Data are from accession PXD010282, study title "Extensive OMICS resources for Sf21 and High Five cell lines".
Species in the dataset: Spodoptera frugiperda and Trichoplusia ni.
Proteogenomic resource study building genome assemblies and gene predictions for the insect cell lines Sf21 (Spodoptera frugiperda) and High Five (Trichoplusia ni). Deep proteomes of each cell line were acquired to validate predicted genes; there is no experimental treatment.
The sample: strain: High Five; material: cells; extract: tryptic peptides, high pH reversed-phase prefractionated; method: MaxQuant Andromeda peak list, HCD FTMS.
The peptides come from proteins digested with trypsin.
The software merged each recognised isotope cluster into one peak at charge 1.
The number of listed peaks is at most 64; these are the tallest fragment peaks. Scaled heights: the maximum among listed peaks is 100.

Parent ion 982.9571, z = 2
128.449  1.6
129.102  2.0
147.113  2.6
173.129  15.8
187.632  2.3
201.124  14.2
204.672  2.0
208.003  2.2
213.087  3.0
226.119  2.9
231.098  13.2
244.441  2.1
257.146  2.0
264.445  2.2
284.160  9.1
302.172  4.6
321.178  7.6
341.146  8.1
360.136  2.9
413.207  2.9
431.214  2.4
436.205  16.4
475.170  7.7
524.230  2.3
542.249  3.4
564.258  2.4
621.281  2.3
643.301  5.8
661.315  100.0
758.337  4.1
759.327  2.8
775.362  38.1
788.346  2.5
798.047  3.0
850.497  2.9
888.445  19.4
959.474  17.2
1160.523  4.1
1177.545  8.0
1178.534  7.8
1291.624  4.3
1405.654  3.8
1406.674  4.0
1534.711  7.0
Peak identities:
147.113 y1+
321.178 y3+
436.205 y4+
564.258 y5+
661.315 y6+
775.362 y7+
888.445 y8+
959.474 y9+
1177.545 y10+
1405.654 y12+
1534.711 y13+
201.124 b2+
302.172 b3+
431.214 b4+
129.102 y1-H2O+
643.301 y6-H2O+
758.337 y7-NH3+
1160.523 y10-NH3+
284.160 b3-H2O+
413.207 b4-H2O+
542.249 b5-H2O+
173.129 a2+
213.087 internal-TE-H2O
226.119 internal-PQ
231.098 internal-TE
341.146 internal-PQD
475.170 internal-TEED
Likeliest peptide: SLTEEDLW[+31.9898]ALNPQDSSK
Certainty: 90%
Other possibilities: none
PTMs: dioxidation on W8
Elemental formula: C83H129N21O34
Theoretical neutral mass: 1963.9011 Da
Matched intensity: 87%
Source protein: ABC-type glutathione-S-conjugate transporter (LOC113497341, A0A7E5VWF1)